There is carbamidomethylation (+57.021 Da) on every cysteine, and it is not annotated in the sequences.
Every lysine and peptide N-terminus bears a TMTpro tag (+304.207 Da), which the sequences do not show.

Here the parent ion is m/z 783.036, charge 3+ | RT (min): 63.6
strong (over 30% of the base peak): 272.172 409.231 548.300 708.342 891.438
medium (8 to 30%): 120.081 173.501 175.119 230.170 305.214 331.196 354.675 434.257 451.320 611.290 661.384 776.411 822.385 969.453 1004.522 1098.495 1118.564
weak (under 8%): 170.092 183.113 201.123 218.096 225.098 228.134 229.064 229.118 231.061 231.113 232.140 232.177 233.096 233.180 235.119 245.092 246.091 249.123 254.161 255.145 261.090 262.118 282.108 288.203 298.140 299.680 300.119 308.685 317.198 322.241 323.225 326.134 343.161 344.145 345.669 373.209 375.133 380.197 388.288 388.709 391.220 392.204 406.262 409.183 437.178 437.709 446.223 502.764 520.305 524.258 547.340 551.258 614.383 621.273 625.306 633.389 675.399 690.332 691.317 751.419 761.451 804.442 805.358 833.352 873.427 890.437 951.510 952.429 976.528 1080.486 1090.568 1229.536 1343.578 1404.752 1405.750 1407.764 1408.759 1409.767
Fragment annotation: {"y1": 175.119, "y2": 272.172, "y3": 409.231, "y4": 524.258, "y5": 611.290, "y6": 708.342, "y6++": 354.675, "y7": 822.385, "y8": 969.453, "y9": 1098.495, "y10": 1229.536, "y11": 1343.578, "b1": 434.257, "b2": 548.300, "b3": 661.384, "b4": 776.411, "b5": 891.438, "b6": 1004.522, "b7": 1118.564, "y2-H2O": 254.161, "y2-NH3": 255.145, "y3-H2O": 391.220, "y3-NH3": 392.204, "y6-H2O": 690.332, "y6-NH3": 691.317, "y6-H2O++": 345.669, "y7-NH3": 805.358, "y8-NH3": 952.429, "y9-H2O": 1080.486, "b5-H2O": 873.427, "a1": 406.262, "a2": 520.305, "a3": 633.389, "a6": 976.528, "a7": 1090.568, "int ID-CO": 201.123, "int NM-CO": 218.096, "int NI": 228.134, "int ID": 229.118, "int DD": 231.061, "int ME-CO": 233.096, "int HP": 235.119, "int NM": 246.091, "int ME": 261.090, "int FN": 262.118, "int PSD-H2O": 282.108, "int PSD": 300.119, "int NID": 343.161, "int IDD": 344.145, "int NME": 375.133, "int PSDH": 437.178, "immonium F": 120.081, "whole tag": 305.214}
Call: ENIDDLNMEFNPSDHPR [confident, 99%]
Molecular formula: C93[13C]7H152N26[15N]2O35S | Calculated mass: 2346.0871 Da | Intensity explained: 78% | Bond coverage: 16 of 16 | Taxon: Rattus norvegicus

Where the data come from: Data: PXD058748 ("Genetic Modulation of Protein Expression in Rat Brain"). The biological source of the sample is Rattus norvegicus. Recorded for this sample: material: whole brain. Digestion enzyme: trypsin. Spectra from Orbitrap Fusion, fragmentation method HCD.